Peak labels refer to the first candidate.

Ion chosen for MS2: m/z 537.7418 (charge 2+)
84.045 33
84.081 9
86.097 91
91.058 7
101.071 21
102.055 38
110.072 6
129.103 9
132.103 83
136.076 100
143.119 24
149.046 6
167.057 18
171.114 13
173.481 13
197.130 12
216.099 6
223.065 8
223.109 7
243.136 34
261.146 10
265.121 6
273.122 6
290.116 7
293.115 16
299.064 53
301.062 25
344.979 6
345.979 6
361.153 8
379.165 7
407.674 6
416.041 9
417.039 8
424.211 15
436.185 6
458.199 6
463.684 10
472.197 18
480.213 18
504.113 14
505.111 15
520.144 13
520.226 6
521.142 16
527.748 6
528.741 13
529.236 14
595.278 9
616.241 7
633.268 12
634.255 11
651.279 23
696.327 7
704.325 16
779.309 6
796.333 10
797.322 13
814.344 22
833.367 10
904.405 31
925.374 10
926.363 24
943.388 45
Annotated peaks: imm. Y at 136.076; imm. L/I at 86.097; y1 at 132.103; b8 at 943.388; imm. E at 102.055; y2-H2O at 243.136; imm. E-H2O at 84.045; b8-NH3 at 926.363; b6 at 651.279; b7 at 814.344; imm. Q at 101.071; b4 at 480.213; int. YE at 293.115; y3 at 424.211; precursor-NH3++ at 529.236; precursor-H2O++ at 528.741; b7-NH3 at 797.322; b6-H2O at 633.268; b6-NH3 at 634.255; b7-H2O at 796.333; b8-H2O at 925.374; y2 at 261.146; y5 at 595.278; b3-H2O at 361.153; b3 at 379.165; y6 at 696.327; a2 at 223.109; int. YE-CO at 265.121; int. TGN at 273.122; int. SQ at 216.099; int. TGNY at 436.185
Potential peptides:
1. YSQTGNYEL, 0.99
Modified residues: none
Precursor error: +2.3 ppm
Matched intensity: 63%
Backbone bonds with an ion: 5 of 8
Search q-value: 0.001
From protein: Dolichyl-diphosphooligosaccharide--protein glycosyltransferase 48 kDa subunit (DDOST, P39656)
Protein positions: 283-291
Protein's organism: Homo sapiens
Precursor neutral mass: 1073.469 Da
Order not fixed by the main ion series: Y1-Q3, G5-N6

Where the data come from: Source species: Homo sapiens. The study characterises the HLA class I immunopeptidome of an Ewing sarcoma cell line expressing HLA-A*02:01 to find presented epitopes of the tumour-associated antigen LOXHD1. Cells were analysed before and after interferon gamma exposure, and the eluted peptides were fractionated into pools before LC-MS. Conditions of this sample: run type: fraction series; strain: SK-N-MC expressing HLA-A*02:01; material: cells; health: Ewing sarcoma; treatment: interferon gamma; dose: 100 IU/mL; time: 24 h; extract: HLA class I peptides (bb7.2 immunoprecipitation); fraction: 5. The peptides were not produced by a protease digestion step. The instrument was Orbitrap Fusion, and the fragmentation method was HCD.